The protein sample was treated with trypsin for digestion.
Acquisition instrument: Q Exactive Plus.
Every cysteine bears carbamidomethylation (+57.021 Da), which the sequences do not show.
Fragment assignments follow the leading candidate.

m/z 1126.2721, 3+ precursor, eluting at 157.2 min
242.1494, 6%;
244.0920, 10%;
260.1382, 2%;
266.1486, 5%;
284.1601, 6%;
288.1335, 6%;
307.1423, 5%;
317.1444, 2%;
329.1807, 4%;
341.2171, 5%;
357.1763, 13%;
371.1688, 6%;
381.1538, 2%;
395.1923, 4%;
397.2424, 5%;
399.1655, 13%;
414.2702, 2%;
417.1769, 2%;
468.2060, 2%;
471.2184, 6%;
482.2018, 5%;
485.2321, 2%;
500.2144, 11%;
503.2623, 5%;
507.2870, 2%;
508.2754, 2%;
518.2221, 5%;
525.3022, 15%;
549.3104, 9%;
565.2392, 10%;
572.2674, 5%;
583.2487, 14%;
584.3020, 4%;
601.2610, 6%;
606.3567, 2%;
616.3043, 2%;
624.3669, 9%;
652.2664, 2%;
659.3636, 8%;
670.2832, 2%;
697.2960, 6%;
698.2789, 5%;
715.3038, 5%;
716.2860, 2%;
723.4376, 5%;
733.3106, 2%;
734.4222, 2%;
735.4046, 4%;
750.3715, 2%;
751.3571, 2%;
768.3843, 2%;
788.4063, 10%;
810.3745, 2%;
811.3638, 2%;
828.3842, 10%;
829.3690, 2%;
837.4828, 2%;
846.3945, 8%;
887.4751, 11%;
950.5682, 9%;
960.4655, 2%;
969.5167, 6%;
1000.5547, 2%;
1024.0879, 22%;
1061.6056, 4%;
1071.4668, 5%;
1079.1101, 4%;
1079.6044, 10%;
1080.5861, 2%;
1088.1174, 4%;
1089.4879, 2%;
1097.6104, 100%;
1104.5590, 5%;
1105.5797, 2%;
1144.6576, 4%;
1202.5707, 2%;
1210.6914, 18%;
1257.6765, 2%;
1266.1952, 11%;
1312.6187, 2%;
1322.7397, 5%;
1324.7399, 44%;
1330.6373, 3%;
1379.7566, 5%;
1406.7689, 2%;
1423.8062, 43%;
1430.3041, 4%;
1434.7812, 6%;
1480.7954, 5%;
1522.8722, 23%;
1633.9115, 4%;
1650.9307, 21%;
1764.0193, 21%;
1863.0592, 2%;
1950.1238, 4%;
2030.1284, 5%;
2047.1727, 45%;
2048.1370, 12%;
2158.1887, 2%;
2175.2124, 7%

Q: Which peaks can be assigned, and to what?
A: 307.1423 (y2), 503.2623 (y4), 659.3636 (y5), 788.4063 (y6), 887.4751 (y7), 1000.5547 (y8), 1097.6104 (y9), 549.3104 (y9^2), 1210.6914 (y10), 1324.7399 (y11), 1423.8062 (y12), 1522.8722 (y13), 1650.9307 (y14), 1764.0193 (y15), 1863.0592 (y16), 1950.1238 (y17), 2047.1727 (y18), 1024.0879 (y18^2), 2175.2124 (y19), 1088.1174 (y19^2), 1144.6576 (y20^2), 1266.1952 (y22^2), 1322.7397 (y23^2), 1379.7566 (y24^2), 1430.3041 (y25^2), 1480.7954 (y26^2), 417.1769 (b3), 518.2221 (b4), 733.3106 (b6), 846.3945 (b7), 1089.4879 (b9), 1202.5707 (b10), 1330.6373 (b11), 1079.6044 (y9-H2O), 1080.5861 (y9-NH3), 1406.7689 (y12-NH3), 1633.9115 (y14-NH3), 2030.1284 (y18-NH3), 2158.1887 (y19-NH3), 1079.1101 (y19-H2O^2), 1257.6765 (y22-NH3^2), 399.1655 (b3-H2O), 500.2144 (b4-H2O), 601.2610 (b5-H2O), 715.3038 (b6-H2O), 716.2860 (b6-NH3), 828.3842 (b7-H2O), 829.3690 (b7-NH3), 1071.4668 (b9-H2O), 1312.6187 (b11-H2O), 242.1494 (int. IQ), 244.0920 (int. NE), 260.1382 (int. TW-CO), 266.1486 (int. PSV-H2O), 284.1601 (int. PSV), 288.1335 (int. TW), 317.1444 (int. TTN), 329.1807 (int. TNI), 341.2171 (int. VLQ), 357.1763 (int. INE), 397.2424 (int. PSVL), 471.2184 (int. NINE), 485.2321 (int. NEIQ), 525.3022 (int. PSVLQ), 624.3669 (int. PSVLQV)

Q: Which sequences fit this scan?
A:
  ETWTTNINEIQPSVLQVVNLPIVERPVCK (confidence 0.99)

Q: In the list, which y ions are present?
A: y2, y4, y5, y6, y7, y8, y9, y10, y11, y12, y13, y14, y15, y16, y17, y18, y19, y20, y22, y23, y24, y25 and y26.

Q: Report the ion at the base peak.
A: The peak at m/z 1097.6104 is the ion y9, which here means the last 9 residues (PIVERPVCK), charge 1+.